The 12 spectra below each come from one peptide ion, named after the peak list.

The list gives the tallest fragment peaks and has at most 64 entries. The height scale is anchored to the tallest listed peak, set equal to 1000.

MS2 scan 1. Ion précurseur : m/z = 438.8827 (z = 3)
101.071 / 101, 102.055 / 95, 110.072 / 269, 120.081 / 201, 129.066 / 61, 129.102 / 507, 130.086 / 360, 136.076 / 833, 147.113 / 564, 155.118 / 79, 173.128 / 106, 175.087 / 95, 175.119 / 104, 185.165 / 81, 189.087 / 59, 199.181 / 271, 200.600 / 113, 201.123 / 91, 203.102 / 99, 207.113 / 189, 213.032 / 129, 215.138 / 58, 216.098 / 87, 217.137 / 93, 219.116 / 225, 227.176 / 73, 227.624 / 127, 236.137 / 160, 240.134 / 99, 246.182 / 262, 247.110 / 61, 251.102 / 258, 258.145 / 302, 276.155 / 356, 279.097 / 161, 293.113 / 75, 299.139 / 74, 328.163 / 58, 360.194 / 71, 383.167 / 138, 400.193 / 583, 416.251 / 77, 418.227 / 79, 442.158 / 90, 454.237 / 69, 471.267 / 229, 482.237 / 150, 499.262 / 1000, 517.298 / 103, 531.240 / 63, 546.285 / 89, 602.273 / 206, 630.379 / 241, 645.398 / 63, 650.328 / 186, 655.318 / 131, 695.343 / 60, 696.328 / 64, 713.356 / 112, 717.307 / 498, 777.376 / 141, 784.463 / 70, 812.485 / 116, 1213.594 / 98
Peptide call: QRDVVDYYEK, 0.99
Modifications: none | Bonds covered: 6 of 9 | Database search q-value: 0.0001 | Protein's organism: Danio rerio | Stretches of unproven order: Q1-D3
Peaks accounted for: 101.071: a1 | 102.055: immonium E | 129.102: y1-H2O | 130.086: y1-NH3 | 136.076: immonium Y | 147.113: y1 | 200.600: b3++ | 251.102: internal-DY-CO | 258.145: y2-H2O | 276.155: y2 | 279.097: internal-DY | 293.113: internal-YE | 383.167: b3-NH3 | 400.193: b3 | 442.158: internal-DYY | 471.267: a4 | 482.237: b4-NH3 | 499.262: b4 | 695.343: b6-H2O | 696.328: b6-NH3 | 713.356: b6 | 717.307: y5

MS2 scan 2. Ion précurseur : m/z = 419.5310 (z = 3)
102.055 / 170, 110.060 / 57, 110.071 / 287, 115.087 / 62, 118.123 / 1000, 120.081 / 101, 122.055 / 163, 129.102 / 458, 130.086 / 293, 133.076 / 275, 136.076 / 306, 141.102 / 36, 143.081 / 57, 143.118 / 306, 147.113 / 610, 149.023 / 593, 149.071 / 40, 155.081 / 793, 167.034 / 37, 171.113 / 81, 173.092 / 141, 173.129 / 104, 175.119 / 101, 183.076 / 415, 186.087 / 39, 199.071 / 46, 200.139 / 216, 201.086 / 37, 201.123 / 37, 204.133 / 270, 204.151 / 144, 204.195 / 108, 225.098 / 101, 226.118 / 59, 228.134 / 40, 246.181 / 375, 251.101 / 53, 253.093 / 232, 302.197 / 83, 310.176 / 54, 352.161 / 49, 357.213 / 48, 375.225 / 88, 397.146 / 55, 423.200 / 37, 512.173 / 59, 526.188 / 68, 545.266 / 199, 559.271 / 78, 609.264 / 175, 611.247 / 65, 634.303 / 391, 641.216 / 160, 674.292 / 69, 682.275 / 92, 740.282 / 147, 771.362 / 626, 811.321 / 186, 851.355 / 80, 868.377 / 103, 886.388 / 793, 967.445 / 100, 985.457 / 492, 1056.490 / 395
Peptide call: EAAVDHGSDEVK, 0.99
Modifications: none | Bonds covered: 8 of 11 | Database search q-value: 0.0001 | Protein's organism: Danio rerio | Stretches of unproven order: E1-A2, G7-D9
Peaks accounted for: 102.055: a1 | 110.071: immonium H | 115.087: internal-AA-CO | 129.102: y1-H2O | 130.086: y1-NH3 | 143.081: internal-AA | 143.118: internal-AV-CO | 147.113: y1 | 171.113: internal-AV | 173.092: a2 | 183.076: b2-H2O | 201.086: b2 | 225.098: internal-DH-CO | 246.181: y2 | 253.093: internal-DH | 352.161: internal-VDH | 357.213: y3-H2O | 375.225: y3 | 397.146: internal-DHGS | 423.200: internal-AVDH | 559.271: y5-H2O | 634.303: y6 | 771.362: y7 | 868.377: y8-H2O | 886.388: y8 | 967.445: y9-H2O | 985.457: y9 | 1056.490: y10

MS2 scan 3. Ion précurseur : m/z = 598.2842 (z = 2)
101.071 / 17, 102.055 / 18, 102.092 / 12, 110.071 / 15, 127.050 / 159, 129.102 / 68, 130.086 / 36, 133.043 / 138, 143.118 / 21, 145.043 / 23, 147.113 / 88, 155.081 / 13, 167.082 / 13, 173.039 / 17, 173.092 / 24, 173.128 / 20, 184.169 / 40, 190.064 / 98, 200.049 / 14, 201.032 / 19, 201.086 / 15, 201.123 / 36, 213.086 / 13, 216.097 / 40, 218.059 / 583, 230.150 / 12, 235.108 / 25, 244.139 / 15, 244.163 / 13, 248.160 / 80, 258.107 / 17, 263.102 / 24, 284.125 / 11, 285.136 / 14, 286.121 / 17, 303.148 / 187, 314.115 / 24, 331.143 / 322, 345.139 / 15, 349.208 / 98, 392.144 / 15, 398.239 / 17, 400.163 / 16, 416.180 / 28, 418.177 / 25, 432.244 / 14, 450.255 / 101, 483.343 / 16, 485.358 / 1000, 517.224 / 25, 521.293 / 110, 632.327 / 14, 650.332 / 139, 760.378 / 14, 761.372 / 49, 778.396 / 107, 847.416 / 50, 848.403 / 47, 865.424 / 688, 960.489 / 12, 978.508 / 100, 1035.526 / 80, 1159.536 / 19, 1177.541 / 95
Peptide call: C[Carbamidomethyl]GISQEATTTK, 0.99
Modifications: carbamidomethylation on C1 | Bonds covered: 10 of 10 | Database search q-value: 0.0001 | Protein's organism: Danio rerio | Stretches of unproven order: none
Peaks accounted for: 101.071: immonium Q | 102.055: immonium E | 129.102: y1-H2O | 130.086: y1-NH3 | 133.043: a1 | 147.113: y1 | 155.081: internal-AT-H2O | 173.092: internal-AT | 173.128: internal-IS-CO | 190.064: a2 | 200.049: b2-H2O | 201.086: internal-EA | 201.123: internal-IS | 216.097: internal-SQ | 218.059: b2 | 230.150: y2-H2O | 248.160: y2 | 258.107: internal-QE | 303.148: a3 | 331.143: b3 | 345.139: internal-SQE | 349.208: y3 | 400.163: b4-H2O | 416.180: internal-SQEA | 418.177: b4 | 432.244: y4-H2O | 450.255: y4 | 521.293: y5 | 632.327: y6-H2O | 650.332: y6 | 760.378: y7-H2O | 761.372: y7-NH3 | 778.396: y7 | 847.416: y8-H2O | 848.403: y8-NH3 | 865.424: y8 | 978.508: y9 | 1035.526: y10

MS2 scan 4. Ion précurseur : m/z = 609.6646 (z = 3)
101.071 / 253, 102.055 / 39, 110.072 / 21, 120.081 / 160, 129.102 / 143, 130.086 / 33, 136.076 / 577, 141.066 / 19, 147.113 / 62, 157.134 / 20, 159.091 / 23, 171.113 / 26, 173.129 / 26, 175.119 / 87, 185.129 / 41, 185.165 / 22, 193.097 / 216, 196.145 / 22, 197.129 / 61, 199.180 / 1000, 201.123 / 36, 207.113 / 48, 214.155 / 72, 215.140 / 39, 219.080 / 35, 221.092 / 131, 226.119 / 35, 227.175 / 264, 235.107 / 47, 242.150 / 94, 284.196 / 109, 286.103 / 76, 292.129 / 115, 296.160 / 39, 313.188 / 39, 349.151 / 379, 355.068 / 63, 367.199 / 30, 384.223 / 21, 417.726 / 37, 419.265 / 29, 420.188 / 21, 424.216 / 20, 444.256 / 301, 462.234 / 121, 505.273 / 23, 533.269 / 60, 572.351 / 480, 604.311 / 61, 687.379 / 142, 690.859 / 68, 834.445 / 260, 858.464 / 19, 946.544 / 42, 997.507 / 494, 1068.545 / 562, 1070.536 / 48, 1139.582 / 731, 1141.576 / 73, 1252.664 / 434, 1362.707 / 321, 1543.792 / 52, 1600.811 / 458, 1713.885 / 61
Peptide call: LLGYQLAAYFDKPTAR, 0.99
Modifications: none | Bonds covered: 13 of 15 | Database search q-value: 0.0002 | Stretches of unproven order: P13-A15
Peaks accounted for: 101.071: immonium Q | 120.081: immonium F | 136.076: immonium Y | 157.134: internal-LA-CO | 171.113: internal-LG | 175.119: y1 | 185.129: internal-LA | 193.097: internal-GY-CO | 199.180: a2 | 207.113: internal-AY-CO | 214.155: internal-QL-CO | 221.092: internal-GY | 227.175: b2 | 235.107: internal-AY | 242.150: internal-QL | 284.196: b3 | 292.129: internal-YQ | 313.188: internal-QLA | 349.151: internal-GYQ | 384.223: internal-QLAA | 417.726: y7++ | 444.256: y4 | 462.234: internal-LGYQ | 572.351: y5 | 687.379: y6 | 690.859: y12++ | 834.445: y7 | 997.507: y8 | 1068.545: y9 | 1139.582: y10 | 1252.664: y11 | 1362.707: y12-H2O | 1543.792: y13 | 1600.811: y14 | 1713.885: y15

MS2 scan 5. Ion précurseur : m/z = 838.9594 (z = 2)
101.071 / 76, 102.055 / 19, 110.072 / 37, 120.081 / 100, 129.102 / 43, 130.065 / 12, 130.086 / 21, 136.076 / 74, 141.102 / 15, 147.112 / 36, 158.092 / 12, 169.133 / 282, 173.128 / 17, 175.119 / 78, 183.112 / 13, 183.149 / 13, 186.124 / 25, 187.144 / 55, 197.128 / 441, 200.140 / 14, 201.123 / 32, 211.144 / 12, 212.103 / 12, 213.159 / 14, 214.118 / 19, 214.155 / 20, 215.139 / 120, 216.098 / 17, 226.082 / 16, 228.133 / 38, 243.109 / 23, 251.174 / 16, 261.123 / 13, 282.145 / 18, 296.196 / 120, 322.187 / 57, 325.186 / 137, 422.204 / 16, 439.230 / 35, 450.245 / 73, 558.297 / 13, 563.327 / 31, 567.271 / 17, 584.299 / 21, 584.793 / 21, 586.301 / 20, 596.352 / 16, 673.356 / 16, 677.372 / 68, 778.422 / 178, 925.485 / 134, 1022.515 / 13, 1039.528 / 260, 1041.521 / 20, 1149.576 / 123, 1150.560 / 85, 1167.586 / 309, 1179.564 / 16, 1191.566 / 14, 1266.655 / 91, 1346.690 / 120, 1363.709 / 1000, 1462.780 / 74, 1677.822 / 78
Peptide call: ITVPVQNFTNLQFR, 0.99
Modifications: none | Bonds covered: 12 of 13 | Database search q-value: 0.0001 | Protein's organism: Danio rerio | Stretches of unproven order: I1-T2
Peaks accounted for: 101.071: immonium Q | 120.081: immonium F | 158.092: y1-NH3 | 173.128: internal-TV-CO | 175.119: y1 | 183.112: internal-TV-H2O | 187.144: a2 | 197.128: b2-H2O | 200.140: internal-VQ-CO | 201.123: internal-TV | 215.139: b2 | 216.098: internal-TN | 228.133: internal-VQ | 243.109: internal-QN | 296.196: b3-H2O | 322.187: y2 | 325.186: internal-PVQ | 439.230: internal-PVQN | 450.245: y3 | 563.327: y4 | 584.299: y9++ | 586.301: internal-PVQNF | 673.356: y11-H2O++ | 677.372: y5 | 778.422: y6 | 925.485: y7 | 1039.528: y8 | 1149.576: y9-H2O | 1150.560: y9-NH3 | 1167.586: y9 | 1266.655: y10 | 1346.690: y11-NH3 | 1363.709: y11 | 1462.780: y12

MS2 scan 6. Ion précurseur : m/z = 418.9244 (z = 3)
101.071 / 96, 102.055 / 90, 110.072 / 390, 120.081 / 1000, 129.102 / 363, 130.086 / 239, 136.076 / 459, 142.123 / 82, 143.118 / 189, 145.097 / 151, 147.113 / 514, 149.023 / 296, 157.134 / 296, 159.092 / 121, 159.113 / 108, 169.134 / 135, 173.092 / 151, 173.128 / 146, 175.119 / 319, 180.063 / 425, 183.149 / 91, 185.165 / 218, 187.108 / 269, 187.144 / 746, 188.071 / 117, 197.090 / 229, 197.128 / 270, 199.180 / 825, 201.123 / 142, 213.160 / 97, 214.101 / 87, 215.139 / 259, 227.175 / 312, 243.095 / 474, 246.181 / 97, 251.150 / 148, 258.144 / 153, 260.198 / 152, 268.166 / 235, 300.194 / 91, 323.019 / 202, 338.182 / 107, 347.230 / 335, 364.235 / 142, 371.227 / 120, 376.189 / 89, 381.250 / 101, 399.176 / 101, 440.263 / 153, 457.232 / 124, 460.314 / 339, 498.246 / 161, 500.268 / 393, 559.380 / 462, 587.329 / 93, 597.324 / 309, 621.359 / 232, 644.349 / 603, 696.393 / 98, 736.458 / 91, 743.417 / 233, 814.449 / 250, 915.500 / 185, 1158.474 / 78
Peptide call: LLLTAVGFGHVK, 0.99
Modifications: none | Bonds covered: 9 of 11 | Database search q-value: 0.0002 | Protein's organism: Danio rerio | Stretches of unproven order: G9-H10
Peaks accounted for: 110.072: immonium H | 120.081: immonium F | 129.102: y1-H2O | 130.086: y1-NH3 | 147.113: y1 | 199.180: a2 | 227.175: b2 | 246.181: y2 | 399.176: internal-GFGH | 440.263: y4 | 587.329: y5 | 644.349: y6 | 743.417: y7 | 814.449: y8 | 915.500: y9

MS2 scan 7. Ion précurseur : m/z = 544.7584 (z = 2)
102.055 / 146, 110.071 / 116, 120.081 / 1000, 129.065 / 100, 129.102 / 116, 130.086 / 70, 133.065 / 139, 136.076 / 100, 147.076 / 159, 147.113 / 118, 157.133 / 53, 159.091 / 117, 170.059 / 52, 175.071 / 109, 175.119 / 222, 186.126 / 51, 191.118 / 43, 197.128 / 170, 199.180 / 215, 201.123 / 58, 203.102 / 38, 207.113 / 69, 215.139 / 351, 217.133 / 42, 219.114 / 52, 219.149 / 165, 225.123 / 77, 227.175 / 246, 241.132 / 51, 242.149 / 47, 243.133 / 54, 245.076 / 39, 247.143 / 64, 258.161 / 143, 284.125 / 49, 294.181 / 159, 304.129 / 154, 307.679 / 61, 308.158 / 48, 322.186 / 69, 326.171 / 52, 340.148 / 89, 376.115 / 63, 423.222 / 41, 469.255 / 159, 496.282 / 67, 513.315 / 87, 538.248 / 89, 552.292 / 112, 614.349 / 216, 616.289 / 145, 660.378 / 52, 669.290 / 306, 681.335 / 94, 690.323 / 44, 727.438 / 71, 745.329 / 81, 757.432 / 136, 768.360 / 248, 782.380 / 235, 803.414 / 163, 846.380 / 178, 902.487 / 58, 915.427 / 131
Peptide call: ELTEM[Oxidation]FFR, 0.99
Modifications: oxidation on M5 | Bonds covered: 6 of 7 | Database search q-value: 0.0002 | Protein's organism: Danio rerio | Stretches of unproven order: E1-L2
Peaks accounted for: 102.055: a1 | 120.081: immonium F | 175.119: y1 | 215.139: a2 | 225.123: b2-H2O | 243.133: b2 | 322.186: y2 | 326.171: b3-H2O | 469.255: y3 | 552.292: y4-CH4SO | 616.289: y4 | 681.335: y5-CH4SO | 745.329: y5 | 782.380: y6-CH4SO | 846.380: y6

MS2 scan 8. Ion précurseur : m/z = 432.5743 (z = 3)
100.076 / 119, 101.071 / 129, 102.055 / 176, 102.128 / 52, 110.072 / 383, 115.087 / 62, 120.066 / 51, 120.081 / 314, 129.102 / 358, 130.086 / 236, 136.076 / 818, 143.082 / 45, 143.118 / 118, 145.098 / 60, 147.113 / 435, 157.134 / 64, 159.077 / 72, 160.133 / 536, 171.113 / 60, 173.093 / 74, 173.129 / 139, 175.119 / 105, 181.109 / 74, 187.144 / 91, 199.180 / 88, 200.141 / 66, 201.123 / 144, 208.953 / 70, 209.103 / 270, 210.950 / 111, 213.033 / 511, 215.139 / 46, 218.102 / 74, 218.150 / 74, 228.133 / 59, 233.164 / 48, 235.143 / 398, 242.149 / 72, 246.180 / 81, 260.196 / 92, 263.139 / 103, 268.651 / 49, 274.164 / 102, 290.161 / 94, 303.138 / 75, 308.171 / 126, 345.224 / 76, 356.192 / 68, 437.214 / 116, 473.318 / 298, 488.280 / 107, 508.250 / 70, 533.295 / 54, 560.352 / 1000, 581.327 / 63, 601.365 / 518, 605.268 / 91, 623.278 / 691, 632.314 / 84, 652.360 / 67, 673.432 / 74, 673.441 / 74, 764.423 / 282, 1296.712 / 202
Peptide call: HAVEADISGLRK, 0.99
Modifications: none | Bonds covered: 8 of 11 | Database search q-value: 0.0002 | Protein's organism: Danio rerio | Stretches of unproven order: H1-A2, G9-R11
Peaks accounted for: 102.055: immonium E | 110.072: immonium H | 129.102: y1-H2O | 130.086: y1-NH3 | 147.113: y1 | 181.109: a2 | 200.141: y3-NH3++ | 209.103: b2 | 290.161: b3-H2O | 303.138: b6-H2O++ | 308.171: b3 | 437.214: b4 | 473.318: y4 | 508.250: b5 | 560.352: y5 | 605.268: b6-H2O | 623.278: b6 | 673.432: y6

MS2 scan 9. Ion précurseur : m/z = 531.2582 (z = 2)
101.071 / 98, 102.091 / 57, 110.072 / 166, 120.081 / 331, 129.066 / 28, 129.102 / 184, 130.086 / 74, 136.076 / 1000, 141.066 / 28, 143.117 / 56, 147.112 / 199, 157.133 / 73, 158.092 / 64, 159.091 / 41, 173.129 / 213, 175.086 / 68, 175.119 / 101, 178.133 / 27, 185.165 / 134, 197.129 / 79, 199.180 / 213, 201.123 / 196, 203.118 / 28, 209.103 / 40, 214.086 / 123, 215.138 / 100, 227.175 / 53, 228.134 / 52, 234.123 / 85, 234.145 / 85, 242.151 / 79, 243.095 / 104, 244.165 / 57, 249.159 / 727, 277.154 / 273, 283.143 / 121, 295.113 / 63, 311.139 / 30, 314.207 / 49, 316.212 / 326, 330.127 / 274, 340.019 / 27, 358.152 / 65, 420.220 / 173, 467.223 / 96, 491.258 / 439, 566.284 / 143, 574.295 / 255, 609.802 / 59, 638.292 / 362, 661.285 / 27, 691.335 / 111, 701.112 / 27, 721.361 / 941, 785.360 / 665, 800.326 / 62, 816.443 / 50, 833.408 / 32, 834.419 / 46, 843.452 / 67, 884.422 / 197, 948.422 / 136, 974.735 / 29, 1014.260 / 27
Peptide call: IYFM[Oxidation]AGTSR, 0.99
Modifications: oxidation on M4 | Bonds covered: 6 of 8 | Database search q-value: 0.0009 | Protein's organism: Danio rerio | Stretches of unproven order: G6-S8
Peaks accounted for: 101.071: internal-AG-CO | 120.081: immonium F | 129.066: internal-AG | 136.076: immonium Y | 158.092: y1-NH3 | 175.119: y1 | 249.159: a2 | 277.154: b2 | 295.113: internal-FM[Oxidation] | 311.139: y6-NH3++ | 420.220: y4 | 491.258: y5 | 574.295: y6-CH4SO | 638.292: y6 | 721.361: y7-CH4SO | 785.360: y7 | 884.422: y8-CH4SO | 948.422: y8

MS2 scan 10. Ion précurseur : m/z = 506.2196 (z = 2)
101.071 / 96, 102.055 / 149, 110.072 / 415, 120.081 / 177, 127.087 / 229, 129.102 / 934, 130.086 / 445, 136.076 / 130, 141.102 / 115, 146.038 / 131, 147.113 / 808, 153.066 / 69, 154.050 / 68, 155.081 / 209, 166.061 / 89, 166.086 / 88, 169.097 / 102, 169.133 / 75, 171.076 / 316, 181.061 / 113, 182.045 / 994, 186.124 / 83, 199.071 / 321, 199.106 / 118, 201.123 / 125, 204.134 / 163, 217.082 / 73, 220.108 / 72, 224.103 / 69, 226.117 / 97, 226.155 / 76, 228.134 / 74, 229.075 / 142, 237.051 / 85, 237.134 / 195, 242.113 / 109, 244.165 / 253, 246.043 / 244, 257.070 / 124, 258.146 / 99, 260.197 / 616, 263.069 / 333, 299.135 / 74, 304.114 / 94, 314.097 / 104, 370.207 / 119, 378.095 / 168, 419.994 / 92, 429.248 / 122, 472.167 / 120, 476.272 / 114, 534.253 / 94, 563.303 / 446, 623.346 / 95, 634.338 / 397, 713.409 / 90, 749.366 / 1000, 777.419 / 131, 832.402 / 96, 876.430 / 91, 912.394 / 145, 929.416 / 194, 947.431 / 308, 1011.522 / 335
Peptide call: DM[Oxidation]DASSELK, 0.99
Modifications: oxidation on M2 | Bonds covered: 6 of 8 | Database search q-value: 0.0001 | Protein's organism: Danio rerio | Stretches of unproven order: D1-M2, S6-E7
Peaks accounted for: 102.055: immonium E | 129.102: y1-H2O | 130.086: y1-NH3 | 147.113: y1 | 199.071: b2-CH4SO | 260.197: y2 | 263.069: b2 | 304.114: internal-SSE | 314.097: b3-CH4SO | 378.095: b3 | 472.167: b5-CH4SO | 476.272: y4 | 563.303: y5 | 634.338: y6 | 749.366: y7 | 832.402: y8-CH4SO

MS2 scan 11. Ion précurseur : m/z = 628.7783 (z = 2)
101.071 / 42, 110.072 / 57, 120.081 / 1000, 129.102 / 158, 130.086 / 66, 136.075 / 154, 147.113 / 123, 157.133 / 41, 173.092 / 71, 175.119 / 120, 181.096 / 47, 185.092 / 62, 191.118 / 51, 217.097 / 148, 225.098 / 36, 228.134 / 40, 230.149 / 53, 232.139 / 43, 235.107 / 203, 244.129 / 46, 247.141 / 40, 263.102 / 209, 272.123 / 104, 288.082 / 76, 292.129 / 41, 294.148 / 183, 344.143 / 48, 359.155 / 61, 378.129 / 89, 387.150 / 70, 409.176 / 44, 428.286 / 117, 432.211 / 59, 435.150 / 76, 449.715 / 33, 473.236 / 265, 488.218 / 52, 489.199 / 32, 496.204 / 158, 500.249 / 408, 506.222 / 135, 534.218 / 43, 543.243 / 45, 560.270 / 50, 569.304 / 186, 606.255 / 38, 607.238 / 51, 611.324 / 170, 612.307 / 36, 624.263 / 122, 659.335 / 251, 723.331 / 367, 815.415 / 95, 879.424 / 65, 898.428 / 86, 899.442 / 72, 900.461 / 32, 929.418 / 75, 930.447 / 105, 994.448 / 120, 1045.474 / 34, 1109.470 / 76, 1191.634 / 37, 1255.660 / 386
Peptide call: FDDGVVQSDM[Oxidation]K, 0.99
Modifications: oxidation on M10 | Bonds covered: 10 of 10 | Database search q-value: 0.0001 | Protein's organism: Danio rerio | Stretches of unproven order: none
Peaks accounted for: 101.071: immonium Q | 120.081: immonium F | 129.102: y1-H2O | 130.086: y1-NH3 | 147.113: y1 | 228.134: internal-VQ | 230.149: y2-CH4SO | 235.107: a2 | 263.102: b2 | 272.123: internal-DGV | 288.082: internal-DDG | 294.148: y2 | 378.129: b3 | 387.150: internal-DDGV | 409.176: y3 | 432.211: y4-CH4SO | 435.150: b4 | 496.204: y4 | 506.222: a5 | 534.218: b5 | 560.270: y5-CH4SO | 606.255: y5-H2O | 607.238: y5-NH3 | 624.263: y5 | 659.335: y6-CH4SO | 723.331: y6 | 879.424: y8 | 930.447: y9-CH4SO | 994.448: y9 | 1045.474: y10-CH4SO | 1109.470: y10

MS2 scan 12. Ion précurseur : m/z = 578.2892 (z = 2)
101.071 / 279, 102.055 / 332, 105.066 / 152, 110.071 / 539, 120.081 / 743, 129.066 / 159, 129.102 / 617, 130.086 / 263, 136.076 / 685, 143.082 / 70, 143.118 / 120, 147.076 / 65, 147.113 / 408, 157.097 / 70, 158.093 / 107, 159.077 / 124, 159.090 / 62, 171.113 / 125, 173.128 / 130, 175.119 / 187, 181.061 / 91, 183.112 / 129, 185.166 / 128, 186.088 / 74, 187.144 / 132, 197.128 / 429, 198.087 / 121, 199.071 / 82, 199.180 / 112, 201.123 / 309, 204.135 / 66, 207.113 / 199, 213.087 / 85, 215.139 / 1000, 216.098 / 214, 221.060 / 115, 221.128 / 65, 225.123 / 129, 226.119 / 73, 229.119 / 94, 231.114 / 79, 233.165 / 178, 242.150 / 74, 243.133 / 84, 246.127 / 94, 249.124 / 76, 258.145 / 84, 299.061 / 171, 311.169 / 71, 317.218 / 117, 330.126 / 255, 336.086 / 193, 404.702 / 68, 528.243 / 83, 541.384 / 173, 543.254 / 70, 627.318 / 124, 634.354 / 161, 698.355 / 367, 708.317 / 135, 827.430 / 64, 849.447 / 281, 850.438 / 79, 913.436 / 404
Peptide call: EISQAYM[Oxidation]GLK, 0.99
Modifications: oxidation on M7 | Bonds covered: 5 of 9 | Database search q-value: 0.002 | Protein's organism: Danio rerio | Stretches of unproven order: E1-I2, S3-Q4, Y6-M7, G8-L9
Peaks accounted for: 101.071: immonium Q | 102.055: a1 | 129.102: y1-H2O | 130.086: y1-NH3 | 136.076: immonium Y | 147.113: y1 | 215.139: a2 | 225.123: b2-H2O | 243.133: b2 | 317.218: y3 | 627.318: y5 | 634.354: y6-CH4SO | 698.355: y6 | 849.447: y8-CH4SO | 913.436: y8

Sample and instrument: The biological material was derived from Danio rerio. Protease used: trypsin. Recorded on Q Exactive. Charge deconvolution was applied to those fragments whose charge was readable.